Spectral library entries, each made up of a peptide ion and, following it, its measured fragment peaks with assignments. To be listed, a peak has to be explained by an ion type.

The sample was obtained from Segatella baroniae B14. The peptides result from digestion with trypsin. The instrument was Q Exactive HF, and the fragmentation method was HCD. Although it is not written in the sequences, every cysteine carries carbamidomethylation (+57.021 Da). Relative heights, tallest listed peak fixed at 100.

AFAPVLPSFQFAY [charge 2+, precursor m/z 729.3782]
101.07 6 immonium Q;
120.08 100 immonium F;
136.08 27 immonium Y;
167.08 6 int PS-H2O;
169.10 6 int AP;
169.13 34 int PV-CO;
182.08 39 y1;
185.09 8 int PS;
191.12 45 a2;
197.13 36 int PV;
219.11 67 b2;
253.12 22 y2;
268.17 15 int APV;
276.13 19 int FQ;
290.15 17 b3;
310.21 28 int PVL;
314.15 9 int PSF-H2O;
332.16 6 int PSF;
347.17 7 int QFA;
363.16 6 int SFQ;
381.25 17 int APVL;
400.19 6 y3;
415.24 7 int FAPV;
423.20 7 int FQF;
458.28 11 a5;
460.22 56 int PSFQ;
486.27 21 b5;
510.23 7 y4-H2O;
571.36 10 a6;
599.36 23 b6;
607.29 28 int PSFQF;
678.32 24 int PSFQFA;
859.40 28 y7;
972.49 7 y8;
1058.57 9 b10
Posterior probability: 99%

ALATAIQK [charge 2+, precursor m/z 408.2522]
74.06 13 immonium T;
84.04 46 immonium Q-NH3;
84.08 36 immonium K-NH3;
86.10 100 immonium L/I;
101.07 18 immonium Q;
129.10 53 y1-H2O;
130.09 29 y1-NH3;
147.11 44 y1;
157.13 80 a2;
185.13 31 b2;
226.12 11 int ATA-H2O;
244.13 5 int ATA;
257.16 10 y2-H2O;
258.14 11 y2-NH3;
275.17 14 y2;
329.22 5 a4;
357.21 5 b4;
388.25 6 y3;
459.29 6 y4;
560.34 7 y5;
631.38 26 y6
Posterior probability: 99%

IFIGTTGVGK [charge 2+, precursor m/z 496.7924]
72.08 11 immonium V;
84.08 8 immonium K-NH3;
86.10 100 immonium L/I;
120.08 51 immonium F;
129.10 11 y1-H2O;
130.09 5 y1-NH3;
143.12 2 int IG-CO;
147.11 8 y1;
171.11 3 int IG;
186.12 2 y2-H2O;
204.13 10 y2;
233.16 75 a2;
258.14 3 int TGV;
261.16 35 b2;
303.20 4 y3;
317.14 2 int GTTG;
357.71 2 y8-H2O²⁺;
360.22 8 y4;
374.24 1 b3;
461.27 6 y5;
562.32 5 y6;
601.33 4 y7-H2O;
619.34 33 y7;
714.41 4 y8-H2O;
732.42 38 y8;
879.49 7 y9
Posterior probability: 99%